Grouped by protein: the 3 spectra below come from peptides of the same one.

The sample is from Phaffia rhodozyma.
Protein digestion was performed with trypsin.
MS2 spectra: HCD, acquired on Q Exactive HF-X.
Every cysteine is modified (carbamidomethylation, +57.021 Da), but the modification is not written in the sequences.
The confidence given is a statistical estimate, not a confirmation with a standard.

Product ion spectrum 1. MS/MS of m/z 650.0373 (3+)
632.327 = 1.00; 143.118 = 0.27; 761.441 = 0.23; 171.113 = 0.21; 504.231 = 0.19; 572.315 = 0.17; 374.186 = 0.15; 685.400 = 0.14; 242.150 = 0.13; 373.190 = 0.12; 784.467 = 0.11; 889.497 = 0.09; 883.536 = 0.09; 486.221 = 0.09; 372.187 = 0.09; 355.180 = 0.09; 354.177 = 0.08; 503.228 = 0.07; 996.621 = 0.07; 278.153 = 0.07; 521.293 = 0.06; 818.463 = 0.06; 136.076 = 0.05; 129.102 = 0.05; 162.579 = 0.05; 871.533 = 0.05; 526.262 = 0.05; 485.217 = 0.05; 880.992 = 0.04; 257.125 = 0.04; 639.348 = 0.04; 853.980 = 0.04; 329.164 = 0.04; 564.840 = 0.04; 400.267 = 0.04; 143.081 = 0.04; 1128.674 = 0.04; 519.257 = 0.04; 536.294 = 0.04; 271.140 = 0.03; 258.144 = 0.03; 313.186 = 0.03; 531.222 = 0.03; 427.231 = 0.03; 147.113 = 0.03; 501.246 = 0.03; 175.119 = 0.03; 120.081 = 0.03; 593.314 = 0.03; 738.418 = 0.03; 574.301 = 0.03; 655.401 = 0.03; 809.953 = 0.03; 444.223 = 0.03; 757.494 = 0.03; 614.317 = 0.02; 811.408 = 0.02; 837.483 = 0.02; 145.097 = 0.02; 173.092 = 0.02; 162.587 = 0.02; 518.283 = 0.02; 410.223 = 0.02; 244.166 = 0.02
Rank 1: AVAANPDAK[+114.0429]IVVLGDRPK (99%)
Matched peaks:
129.102	y1-H2O
143.118	a2
147.113	y1
171.113	b2
242.150	b3
244.166	y2
257.125	int(AAN)
313.186	b4
354.177	int(AANP)
400.267	y3
427.231	b5
526.262	int(PDAK[+114.0429])
572.315	y5
639.348	int(PDAK[+114.0429]I)
655.401	y11(2+)
685.400	y6
738.418	int(PDAK[+114.0429]IV)
761.441	y13(2+)
784.467	y7
809.953	y14-NH3(2+)
818.463	y14(2+)
853.980	y15(2+)
880.992	y16-NH3(2+)
883.536	y8
889.497	y16(2+)
996.621	y9

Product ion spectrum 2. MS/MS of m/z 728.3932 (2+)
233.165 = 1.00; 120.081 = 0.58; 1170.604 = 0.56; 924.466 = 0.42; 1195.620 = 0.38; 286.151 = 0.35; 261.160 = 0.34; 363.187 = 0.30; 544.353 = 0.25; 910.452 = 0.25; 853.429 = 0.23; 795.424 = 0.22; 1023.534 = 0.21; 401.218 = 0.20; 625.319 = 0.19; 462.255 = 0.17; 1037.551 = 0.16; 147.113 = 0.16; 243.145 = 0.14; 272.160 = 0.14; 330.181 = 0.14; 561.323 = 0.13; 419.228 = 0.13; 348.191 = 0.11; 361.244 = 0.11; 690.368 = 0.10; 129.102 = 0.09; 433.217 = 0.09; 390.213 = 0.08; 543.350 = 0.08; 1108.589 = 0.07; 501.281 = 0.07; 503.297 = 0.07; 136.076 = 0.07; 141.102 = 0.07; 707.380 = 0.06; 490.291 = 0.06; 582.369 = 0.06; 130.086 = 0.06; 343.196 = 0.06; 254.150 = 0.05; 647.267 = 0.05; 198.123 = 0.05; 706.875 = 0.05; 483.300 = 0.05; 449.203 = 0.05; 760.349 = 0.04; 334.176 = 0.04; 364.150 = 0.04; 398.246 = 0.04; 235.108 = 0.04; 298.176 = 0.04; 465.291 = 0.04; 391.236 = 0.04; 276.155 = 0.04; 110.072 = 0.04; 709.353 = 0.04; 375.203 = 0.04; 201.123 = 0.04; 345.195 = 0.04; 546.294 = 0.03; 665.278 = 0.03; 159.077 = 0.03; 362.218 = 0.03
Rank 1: FISAIAYEAETIK (99%)
Matched peaks:
120.081	imm(F)
129.102	y1-H2O
130.086	y1-NH3
136.076	imm(Y)
147.113	y1
159.077	int(SA)
201.123	int(IS)
233.165	a2
235.108	int(AY)
254.150	int(ISA-H2O)
261.160	b2
272.160	int(ISA)
330.181	b3-H2O
343.196	int(SAIA)
348.191	b3
361.244	y3
364.150	int(AYE)
391.236	a4
401.218	b4-H2O
419.228	b4
490.291	y4
561.323	y5
690.368	y6
853.429	y7
924.466	y8
1037.551	y9
1108.589	y10
1195.620	y11

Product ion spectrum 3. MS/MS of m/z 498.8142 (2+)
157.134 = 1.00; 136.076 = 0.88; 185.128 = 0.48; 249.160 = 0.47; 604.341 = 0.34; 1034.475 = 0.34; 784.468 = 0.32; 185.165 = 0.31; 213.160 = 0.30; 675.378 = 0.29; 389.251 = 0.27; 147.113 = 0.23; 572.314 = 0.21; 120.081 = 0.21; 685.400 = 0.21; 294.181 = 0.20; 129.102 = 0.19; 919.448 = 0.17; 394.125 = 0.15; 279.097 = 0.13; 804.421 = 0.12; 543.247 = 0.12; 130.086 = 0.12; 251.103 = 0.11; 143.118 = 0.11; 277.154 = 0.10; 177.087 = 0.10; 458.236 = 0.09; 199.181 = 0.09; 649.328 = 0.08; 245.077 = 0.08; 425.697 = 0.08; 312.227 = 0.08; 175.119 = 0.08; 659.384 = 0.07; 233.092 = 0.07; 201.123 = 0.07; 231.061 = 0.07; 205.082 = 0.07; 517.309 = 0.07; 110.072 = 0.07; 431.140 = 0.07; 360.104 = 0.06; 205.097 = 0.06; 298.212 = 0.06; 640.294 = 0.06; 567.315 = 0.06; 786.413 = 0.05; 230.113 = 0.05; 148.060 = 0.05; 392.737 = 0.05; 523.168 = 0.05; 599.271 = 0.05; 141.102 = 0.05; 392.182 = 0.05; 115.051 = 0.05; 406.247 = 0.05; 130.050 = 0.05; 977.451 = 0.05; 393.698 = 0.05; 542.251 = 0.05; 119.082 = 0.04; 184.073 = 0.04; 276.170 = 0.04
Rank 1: IVVLGDRPK (99%)
Matched peaks:
129.102	y1-H2O
130.086	y1-NH3
147.113	y1
185.165	a2
213.160	b2
312.227	b3
392.737	y7(2+)
572.314	y5
685.400	y6
784.468	y7

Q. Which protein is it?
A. ATP synthase subunit gamma (A0A0F7SJ90).

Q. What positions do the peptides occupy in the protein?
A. AVAANPDAKIVVLGDRPK (118-135), IVVLGDRPK (127-135), FISAIAYEAETIK (187-199).

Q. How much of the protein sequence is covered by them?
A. Sequence coverage: 31/293 residues, 11%.